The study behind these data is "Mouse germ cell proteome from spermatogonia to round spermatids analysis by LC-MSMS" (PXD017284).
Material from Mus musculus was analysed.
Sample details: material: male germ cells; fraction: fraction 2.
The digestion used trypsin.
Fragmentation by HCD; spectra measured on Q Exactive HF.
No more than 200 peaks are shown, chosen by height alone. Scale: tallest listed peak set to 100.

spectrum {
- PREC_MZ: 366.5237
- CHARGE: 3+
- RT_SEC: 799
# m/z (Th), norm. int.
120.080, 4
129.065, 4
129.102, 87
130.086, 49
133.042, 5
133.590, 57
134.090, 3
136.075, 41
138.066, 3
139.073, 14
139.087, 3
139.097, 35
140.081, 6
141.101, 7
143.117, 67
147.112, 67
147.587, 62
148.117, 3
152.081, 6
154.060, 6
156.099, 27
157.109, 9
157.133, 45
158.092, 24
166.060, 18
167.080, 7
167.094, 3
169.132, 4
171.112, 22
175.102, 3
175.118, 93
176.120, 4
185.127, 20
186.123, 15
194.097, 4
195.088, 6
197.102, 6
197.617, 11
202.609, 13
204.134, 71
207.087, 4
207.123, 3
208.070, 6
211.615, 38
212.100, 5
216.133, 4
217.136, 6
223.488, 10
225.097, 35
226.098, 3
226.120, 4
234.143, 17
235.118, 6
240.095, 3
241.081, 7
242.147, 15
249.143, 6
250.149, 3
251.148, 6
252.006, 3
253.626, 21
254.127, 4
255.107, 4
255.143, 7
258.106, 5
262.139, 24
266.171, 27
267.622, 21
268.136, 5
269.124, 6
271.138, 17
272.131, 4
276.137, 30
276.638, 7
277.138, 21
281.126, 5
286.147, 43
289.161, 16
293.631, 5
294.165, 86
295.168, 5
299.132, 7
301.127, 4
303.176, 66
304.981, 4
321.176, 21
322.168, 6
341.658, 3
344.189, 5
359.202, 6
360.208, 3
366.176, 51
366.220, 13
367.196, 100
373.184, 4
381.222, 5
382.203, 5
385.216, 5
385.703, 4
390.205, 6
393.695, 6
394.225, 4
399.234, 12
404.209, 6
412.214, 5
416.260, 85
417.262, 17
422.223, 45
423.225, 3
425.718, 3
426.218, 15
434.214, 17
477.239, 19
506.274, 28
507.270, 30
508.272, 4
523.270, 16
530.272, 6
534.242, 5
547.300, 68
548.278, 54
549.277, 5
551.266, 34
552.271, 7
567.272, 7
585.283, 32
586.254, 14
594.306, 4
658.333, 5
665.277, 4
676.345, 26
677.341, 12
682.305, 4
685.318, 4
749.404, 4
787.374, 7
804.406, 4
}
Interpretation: RHQEMLQR (high, 99%)
Monoisotopic mass: 1096.5560 Da; Explained intensity: 38%; Bonds covered: 6 of 7; Organism: Mus musculus; Residues whose order the peaks leave open: R1-H2
Peak assignments: 139.073 -> b2-NH3++ | 147.587 -> b2++ | 157.109 -> y1-H2O+ | 158.092 -> y1-NH3+ | 175.118 -> y1+ | 176.120 -> y1+ 13C | 202.609 -> b3-H2O++ | 211.615 -> b3++ | 226.120 -> y5+++ | 266.171 -> a2+ | 267.622 -> b4-NH3++ | 276.137 -> b4++ | 276.638 -> b4++ 13C | 286.147 -> y2-NH3+ | 294.165 -> b2+ | 295.168 -> b2+ 13C | 303.176 -> y2+ | 341.658 -> b5++ | 393.695 -> y6-H2O++ | 394.225 -> a3+ | 399.234 -> y3-NH3+ | 404.209 -> b3-H2O+ | 416.260 -> y3+ | 417.262 -> y3+ 13C | 422.223 -> b3+ | 423.225 -> b3+ 13C | 523.270 -> a4+ | 530.272 -> y4-NH3+ | 534.242 -> b4-NH3+ | 547.300 -> y4+ | 551.266 -> b4+ | 552.271 -> b4+ 13C | 658.333 -> y5-H2O+ | 665.277 -> b5-NH3+ | 676.345 -> y5+ | 682.305 -> b5+ | 787.374 -> y6-NH3+ | 804.406 -> y6+